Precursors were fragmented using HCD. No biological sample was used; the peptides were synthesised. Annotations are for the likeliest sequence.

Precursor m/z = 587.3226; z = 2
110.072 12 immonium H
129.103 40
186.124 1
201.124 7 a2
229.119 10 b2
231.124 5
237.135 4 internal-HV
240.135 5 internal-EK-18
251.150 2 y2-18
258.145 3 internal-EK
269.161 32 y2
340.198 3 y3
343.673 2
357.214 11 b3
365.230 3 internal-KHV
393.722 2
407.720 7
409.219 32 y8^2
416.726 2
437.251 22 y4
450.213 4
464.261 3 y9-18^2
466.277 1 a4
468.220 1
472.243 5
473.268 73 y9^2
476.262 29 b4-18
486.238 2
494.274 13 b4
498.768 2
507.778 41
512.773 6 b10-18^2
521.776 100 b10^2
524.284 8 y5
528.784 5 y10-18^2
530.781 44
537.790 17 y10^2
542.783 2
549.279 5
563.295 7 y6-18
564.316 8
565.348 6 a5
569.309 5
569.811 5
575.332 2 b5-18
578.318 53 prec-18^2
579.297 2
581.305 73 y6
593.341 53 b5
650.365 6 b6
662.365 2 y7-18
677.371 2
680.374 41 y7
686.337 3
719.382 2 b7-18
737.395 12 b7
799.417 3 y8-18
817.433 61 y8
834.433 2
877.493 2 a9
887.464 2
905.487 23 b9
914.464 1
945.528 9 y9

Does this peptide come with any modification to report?
No modifications to list.

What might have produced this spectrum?
VEKHVGSPAHL [99%]

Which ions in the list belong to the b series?
b2, b3, b4, b5, b6, b7, b9 and b10.

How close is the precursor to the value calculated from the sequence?
That is an error of +0.4 ppm, since the calculated m/z is 587.3224.

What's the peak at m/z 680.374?
The peak at m/z 680.374 is the ion y7, which here means the last 7 residues (VGSPAHL), charge 1+.

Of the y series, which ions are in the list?
y2, y3, y4, y5, y6, y7, y8, y9 and y10.